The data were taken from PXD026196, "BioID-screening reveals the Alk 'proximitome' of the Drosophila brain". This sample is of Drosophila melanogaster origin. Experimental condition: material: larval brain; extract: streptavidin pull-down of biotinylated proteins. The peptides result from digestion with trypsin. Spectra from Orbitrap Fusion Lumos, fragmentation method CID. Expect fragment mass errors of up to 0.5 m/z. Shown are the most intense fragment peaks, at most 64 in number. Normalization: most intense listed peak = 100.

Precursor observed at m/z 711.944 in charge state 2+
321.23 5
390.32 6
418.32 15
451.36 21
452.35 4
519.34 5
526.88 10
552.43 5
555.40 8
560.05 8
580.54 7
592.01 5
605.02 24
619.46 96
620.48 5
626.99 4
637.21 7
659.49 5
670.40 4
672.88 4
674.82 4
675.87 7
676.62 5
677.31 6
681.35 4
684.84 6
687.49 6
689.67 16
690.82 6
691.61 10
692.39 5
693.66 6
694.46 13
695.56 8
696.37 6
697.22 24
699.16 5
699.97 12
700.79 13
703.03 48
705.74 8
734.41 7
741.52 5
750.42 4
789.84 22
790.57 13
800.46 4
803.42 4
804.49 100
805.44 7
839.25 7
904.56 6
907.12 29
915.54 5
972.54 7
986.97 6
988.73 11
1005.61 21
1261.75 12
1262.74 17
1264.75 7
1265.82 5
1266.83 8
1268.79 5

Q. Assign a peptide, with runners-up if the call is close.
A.
#1 [+304.2071]-ITGLDPAK[+304.2071]: good, 95%

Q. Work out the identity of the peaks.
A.
451.36: y1
619.46: y3
734.41: y4
904.56: y6
1005.61: y7
418.32: b1
519.34: b2
804.49: b5
972.54: b7
390.32: a1
703.03: p-18(2+)
452.35: y1 isotope
620.48: y3 isotope
805.44: b5 isotope

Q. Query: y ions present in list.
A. y1, y3, y4, y6 and y7.

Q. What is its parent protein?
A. Vitellogenin-3 (Yp3, P06607), residues 269 to 276 (shared; other genes: 7).

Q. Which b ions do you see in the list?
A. b1, b2, b5 and b7.